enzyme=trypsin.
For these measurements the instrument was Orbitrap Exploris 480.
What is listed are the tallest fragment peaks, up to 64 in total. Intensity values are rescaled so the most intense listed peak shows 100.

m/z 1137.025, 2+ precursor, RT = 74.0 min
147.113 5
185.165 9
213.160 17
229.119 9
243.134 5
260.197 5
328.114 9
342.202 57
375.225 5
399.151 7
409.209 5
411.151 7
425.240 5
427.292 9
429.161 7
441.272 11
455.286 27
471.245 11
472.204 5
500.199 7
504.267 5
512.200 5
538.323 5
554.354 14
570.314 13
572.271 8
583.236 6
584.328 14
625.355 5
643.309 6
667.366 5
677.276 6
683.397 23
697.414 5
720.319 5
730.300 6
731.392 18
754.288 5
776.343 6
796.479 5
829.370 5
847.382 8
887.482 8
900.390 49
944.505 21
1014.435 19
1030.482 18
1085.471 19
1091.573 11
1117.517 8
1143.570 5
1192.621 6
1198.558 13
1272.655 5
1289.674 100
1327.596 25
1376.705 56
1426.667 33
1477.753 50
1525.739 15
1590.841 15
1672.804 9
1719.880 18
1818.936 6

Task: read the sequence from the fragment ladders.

The precursor at m/z 1137.025, charge 2+, has a neutral mass of 2272.035 Da.

y series | from C-terminus | start H2O + H+ (19.018):
y1 147.113: +128.095 = K
y3 409.209: +262.096 = a gap that may be D + F, or M + M (this step gives no order)
y4 572.271: +163.062 = Y
y5 643.309: +71.038 = A
y7 900.390: +257.081 = a gap that may be C(+57.02) + P (this step gives no order)
y8 1014.435: +114.045 = N
y9 1085.471: +71.036 = A
y10 1198.558: +113.087 = L/I
y11 1327.596: +129.038 = E
y12 1426.667: +99.071 = V
y13 1525.739: +99.072 = V
y14 1672.804: +147.065 = F
How far from the last y ion to MH+? 600.24 = residues not identified by this step

b series | from N-terminus | start H+ (1.007):
b ion 399.151: +398.144 = residues not identified by this step
b ion 500.199: +101.048 = T
b ion 847.382: +347.183 = residues not identified by this step

Given the precursor mass, the b ion at 500.199 and the y ion at 1672.804 break bonds that are 101.05 apart: T

So far the sequence reads (398.144 Da)TTFVVELAN(257.081 Da)AY(262.096 Da)K, with masses in place of the unread parts. L is written for L/I.

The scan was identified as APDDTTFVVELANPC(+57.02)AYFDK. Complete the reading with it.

- APDD: calculated 398.144, observed 398.144
- PC(+57.02): calculated 257.083, observed 257.081
- FD: calculated 262.095, observed 262.096
The whole peptide comes to 2272.036 Da, against 2272.035 measured.

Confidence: 0.99
Assignments: {"internal-VEL": 342.202, "y7": 900.390, "y12": 1426.667, "y11": 1327.596, "y9": 1085.471, "y8": 1014.435, "y13": 1525.739, "y10": 1198.558, "internal-VVEL": 441.272, "internal-PDD": 328.114, "y14": 1672.804, "y4": 572.271, "b8": 847.382, "internal-PDDT": 429.161, "b4": 399.151, "b5": 500.199, "internal-PDDTTF": 677.276, "b6-H2O": 583.236, "y5": 643.309, "b7-H2O": 730.300, "internal-PC(+57.02)AYFD": 754.288, "y1": 147.113, "y3": 409.209, "b8-H2O": 829.370, "a5": 472.204}